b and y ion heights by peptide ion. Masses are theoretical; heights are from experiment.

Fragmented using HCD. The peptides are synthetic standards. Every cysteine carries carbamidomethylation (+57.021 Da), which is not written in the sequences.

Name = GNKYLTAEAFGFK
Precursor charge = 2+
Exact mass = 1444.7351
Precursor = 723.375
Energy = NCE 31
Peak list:
147.113 <21.0%> <y1>; 172.072 <10.0%> <b2>; 294.181 <14.0%> <y2>; 300.167 <28.0%> <b3>; 351.203 <36.0%> <y3>; 463.230 <69.0%> <b4>; 498.271 <33.0%> <y4>; 569.308 <31.0%> <y5>; 576.314 <27.0%> <b5>; 637.843 <37.0%> <y11++>
677.362 <6.0%> <b6>; 694.864 <5.0%> <y12++>; 698.351 <19.0%> <y6>; 748.399 <3.0%> <b7>; 769.388 <39.0%> <y7>; 870.436 <92.0%> <y8>; 877.441 <2.0%> <b8>; 948.479 <2.0%> <b9>; 983.520 <100.0%> <y9>; 1095.547 <1.0%> <b10>
1146.583 <78.0%> <y10>; 1152.568 <2.0%> <b11>; 1274.678 <4.0%> <y11>; 1299.637 <1.0%> <b12>

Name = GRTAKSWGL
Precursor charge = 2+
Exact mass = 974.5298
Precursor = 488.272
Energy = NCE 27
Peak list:
132.102 <23.1%> <y1>; 189.123 <35.9%> <y2>; 214.130 <10.3%> <b2>; 315.178 <3.8%> <b3>; 375.203 <17.9%> <y3>; 386.215 <15.4%> <b4>; 394.214 <100.0%> <b7++>; 422.725 <37.2%> <b8++>; 462.235 <6.4%> <y4>; 514.310 <89.7%> <b5>
590.330 <7.7%> <y5>; 601.342 <47.4%> <b6>; 661.367 <3.8%> <y6>; 762.414 <15.4%> <y7>; 787.421 <26.9%> <b7>; 844.442 <11.5%> <b8>

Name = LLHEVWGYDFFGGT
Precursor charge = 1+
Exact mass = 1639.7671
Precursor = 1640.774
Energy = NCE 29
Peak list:
364.234 <30.0%> <b3>; 493.277 <69.0%> <b4>; 592.345 <100.0%> <b5>; 778.425 <72.0%> <b6>; 835.446 <48.0%> <b7>; 998.509 <40.0%> <b8>; 1049.436 <29.0%> <y9>; 1113.536 <39.0%> <b9>; 1148.505 <7.0%> <y10>; 1260.605 <34.0%> <b10>
1407.673 <29.0%> <b11>; 1414.606 <22.0%> <y12>; 1464.695 <9.0%> <b12>; 1521.716 <14.0%> <b13>

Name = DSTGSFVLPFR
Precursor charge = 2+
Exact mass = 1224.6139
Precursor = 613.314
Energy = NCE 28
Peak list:
175.119 <6.0%> <y1>; 203.066 <10.0%> <b2>; 304.114 <3.0%> <b3>; 322.187 <2.0%> <y2>; 361.135 <5.0%> <b4>; 389.734 <2.0%> <y6++>; 419.240 <100.0%> <y3>; 433.250 <1.0%> <y7++>; 448.167 <8.0%> <b5>; 512.285 <3.0%> <y9++>
532.324 <81.0%> <y4>; 595.236 <5.0%> <b6>; 631.393 <69.0%> <y5>; 694.304 <9.0%> <b7>; 778.461 <59.0%> <y6>; 807.388 <4.0%> <b8>; 865.493 <35.0%> <y7>; 922.515 <61.0%> <y8>; 1023.562 <14.0%> <y9>

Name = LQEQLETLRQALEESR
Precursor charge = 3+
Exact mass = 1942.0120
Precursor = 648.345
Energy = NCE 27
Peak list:
242.150 <17.0%> <b2>; 262.151 <3.0%> <y2>; 371.193 <3.0%> <b3>; 494.762 <2.0%> <y8++>; 520.236 <1.0%> <y4>; 551.304 <2.0%> <y9++>; 601.828 <7.0%> <y10++>; 633.320 <2.0%> <y5>; 666.349 <13.0%> <y11++>; 722.891 <14.0%> <y12++>
786.921 <20.0%> <y13++>; 842.425 <5.0%> <b7>; 851.442 <100.0%> <y14++>; 915.471 <10.0%> <y15++>

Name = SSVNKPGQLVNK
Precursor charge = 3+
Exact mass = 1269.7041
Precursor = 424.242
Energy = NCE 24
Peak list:
147.113 <3.0%> <y1>; 175.071 <30.0%> <b2>; 261.156 <6.0%> <y2>; 274.140 <1.0%> <b3>; 360.224 <5.0%> <y3>; 378.224 <4.0%> <y7++>; 442.272 <13.0%> <y8++>; 473.308 <6.0%> <y4>; 499.293 <64.0%> <y9++>; 505.785 <1.0%> <b10++>
548.827 <100.0%> <y10++>; 592.343 <40.0%> <y11++>; 658.388 <3.0%> <y6>; 755.441 <46.0%> <y7>; 883.536 <2.0%> <y8>

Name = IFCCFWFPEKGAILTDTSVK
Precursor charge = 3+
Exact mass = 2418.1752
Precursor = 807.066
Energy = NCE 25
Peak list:
147.113 <15.4%> <y1>; 246.181 <3.8%> <y2>; 261.160 <96.1%> <b2>; 333.213 <3.8%> <y3>; 421.190 <42.3%> <b3>; 434.261 <26.9%> <y4>; 549.288 <7.7%> <y5>; 566.832 <15.4%> <y11++>; 581.221 <7.7%> <b4>; 631.354 <7.7%> <y12++>
650.336 <42.3%> <y6>; 679.880 <100.0%> <y13++>; 728.289 <7.7%> <b5>; 753.414 <57.7%> <y14++>; 763.420 <50.0%> <y7>; 772.347 <7.7%> <b12++>; 828.889 <7.7%> <b13++>; 846.454 <30.8%> <y15++>; 876.504 <30.8%> <y8>; 914.369 <15.4%> <b6>
919.988 <26.9%> <y16++>; 947.541 <3.8%> <y9>; 1000.003 <34.6%> <y17++>; 1004.562 <26.9%> <y10>; 1061.437 <11.5%> <b7>; 1080.019 <50.0%> <y18++>; 1132.657 <3.8%> <y11>; 1358.753 <19.2%> <y13>

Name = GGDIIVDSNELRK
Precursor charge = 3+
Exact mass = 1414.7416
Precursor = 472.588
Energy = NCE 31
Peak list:
115.050 <21.0%> <b2>; 147.113 <9.0%> <y1>; 230.077 <54.0%> <b3>; 303.214 <4.0%> <y2>; 330.195 <2.0%> <y5++>; 343.161 <16.0%> <b4>; 373.711 <26.0%> <y6++>; 416.298 <10.0%> <y3>; 431.225 <35.0%> <y7++>; 456.245 <3.0%> <b5>
480.759 <97.0%> <y8++>; 537.301 <100.0%> <y9++>; 545.341 <7.0%> <y4>; 555.314 <1.0%> <b6>; 593.843 <13.0%> <y10++>; 635.325 <1.0%> <b12++>; 651.357 <10.0%> <y11++>; 659.383 <10.0%> <y5>; 746.416 <34.0%> <y6>; 861.442 <85.0%> <y7>
960.511 <35.0%> <y8>; 1073.595 <4.0%> <y9>

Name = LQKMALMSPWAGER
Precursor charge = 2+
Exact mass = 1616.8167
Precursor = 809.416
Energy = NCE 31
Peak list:
175.119 <13.0%> <y1>; 242.150 <58.0%> <b2>; 304.162 <1.0%> <y2>; 361.183 <7.0%> <y3>; 370.245 <10.0%> <b3>; 432.220 <6.0%> <y4>; 501.285 <38.0%> <b4>; 572.323 <19.0%> <b5>; 618.299 <3.0%> <y5>; 685.407 <16.0%> <b6>
688.844 <66.0%> <y12++>; 715.352 <51.0%> <y6>; 752.874 <5.0%> <y13++>; 802.384 <73.0%> <y7>; 816.447 <11.0%> <b7>; 903.479 <5.0%> <b8>; 933.425 <87.0%> <y8>; 1046.509 <66.0%> <y9>; 1117.546 <100.0%> <y10>; 1248.586 <92.0%> <y11>
1376.681 <44.0%> <y12>

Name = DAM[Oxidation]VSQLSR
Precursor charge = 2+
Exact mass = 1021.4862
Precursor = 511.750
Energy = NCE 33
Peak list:
175.119 <6.0%> <y1>; 187.071 <11.0%> <b2>; 262.151 <11.0%> <y2>; 334.107 <36.0%> <b3>; 375.235 <10.0%> <y3>; 418.718 <6.0%> <y7++>; 433.175 <3.0%> <b4>; 503.294 <16.0%> <y4>; 520.207 <1.0%> <b5>; 590.326 <100.0%> <y5>
689.394 <67.0%> <y6>; 836.429 <9.0%> <y7>

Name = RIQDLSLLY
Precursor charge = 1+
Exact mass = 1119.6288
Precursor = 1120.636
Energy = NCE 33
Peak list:
270.192 <5.0%> <b2>; 398.251 <7.0%> <b3>; 513.278 <100.0%> <b4>; 626.362 <8.0%> <b5>; 713.394 <7.0%> <b6>; 826.478 <10.0%> <b7>; 939.562 <23.0%> <b8>